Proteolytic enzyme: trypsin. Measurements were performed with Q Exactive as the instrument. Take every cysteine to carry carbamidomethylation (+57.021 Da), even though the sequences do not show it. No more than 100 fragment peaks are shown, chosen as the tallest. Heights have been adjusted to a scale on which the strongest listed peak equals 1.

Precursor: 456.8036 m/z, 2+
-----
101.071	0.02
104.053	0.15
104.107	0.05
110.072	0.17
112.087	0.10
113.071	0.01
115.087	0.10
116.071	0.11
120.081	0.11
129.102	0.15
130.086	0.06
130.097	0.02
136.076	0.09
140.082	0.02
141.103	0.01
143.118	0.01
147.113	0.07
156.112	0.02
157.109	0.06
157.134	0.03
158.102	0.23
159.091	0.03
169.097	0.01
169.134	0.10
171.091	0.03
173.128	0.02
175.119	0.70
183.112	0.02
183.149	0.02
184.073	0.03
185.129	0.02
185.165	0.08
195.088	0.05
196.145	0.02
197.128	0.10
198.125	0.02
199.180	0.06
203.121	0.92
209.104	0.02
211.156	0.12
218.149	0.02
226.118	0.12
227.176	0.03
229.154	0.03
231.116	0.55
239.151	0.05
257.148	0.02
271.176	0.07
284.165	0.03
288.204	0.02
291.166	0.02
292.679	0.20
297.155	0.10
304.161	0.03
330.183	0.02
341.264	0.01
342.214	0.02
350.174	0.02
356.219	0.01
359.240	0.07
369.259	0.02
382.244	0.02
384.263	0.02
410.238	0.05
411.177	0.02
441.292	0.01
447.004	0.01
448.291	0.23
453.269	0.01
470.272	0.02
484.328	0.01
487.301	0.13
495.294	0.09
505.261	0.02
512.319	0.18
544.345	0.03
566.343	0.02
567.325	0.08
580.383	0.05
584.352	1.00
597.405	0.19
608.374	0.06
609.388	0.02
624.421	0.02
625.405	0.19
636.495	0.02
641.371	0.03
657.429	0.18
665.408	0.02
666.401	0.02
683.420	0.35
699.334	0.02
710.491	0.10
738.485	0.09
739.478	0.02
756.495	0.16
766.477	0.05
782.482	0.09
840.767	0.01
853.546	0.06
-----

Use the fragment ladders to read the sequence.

The precursor ion at m/z 456.8036 carries charge 2+, so its neutral mass is 911.593 Da.

y series, C-terminal residue first, counted from water plus a proton (19.018):
y1 175.119: +156.101 = R
y2 288.204: +113.085 = L/I
y4 544.345: +256.141 = possibly K + Q (order not shown)
y5 657.429: +113.084 = L/I
y6 756.495: +99.066 = V
Delta (MH+ - last y): 156.10 = R

The b series goes from the N-terminus, and its starting value is a proton (1.007):
b(n) 369.259: +368.252 = a stretch that the mass alone does not identify
b(n) 512.319: +143.060 = E(+14.02)
b(n) 625.405: +113.086 = L/I
b(n) 738.485: +113.080 = L/I
What remains between the final b ion and the whole peptide (MH+, less water)? 156.10 = R

The peptide in the match is RVIE(me)LLR, at 911.592 Da by calculation. Telling L from I takes more than these masses.

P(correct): 90%
Peak labels: 112.087 (R-NH3 immonium) | 157.109 (y1-H2O) | 175.119 (y1) | 239.151 (b2-NH3) | 271.176 (y2-NH3) | 288.204 (y2) | 341.264 (a3) | 356.219 (int(VIE(me))) | 369.259 (b3) | 384.263 (y3-NH3) | 448.291 (p-NH3²⁺) | 495.294 (b4-NH3) | 512.319 (b4) | 544.345 (y4) | 597.405 (a5) | 608.374 (b5-NH3) | 625.405 (b5) | 657.429 (y5) | 710.491 (a6) | 738.485 (b6) | 739.478 (y6-NH3) | 756.495 (y6)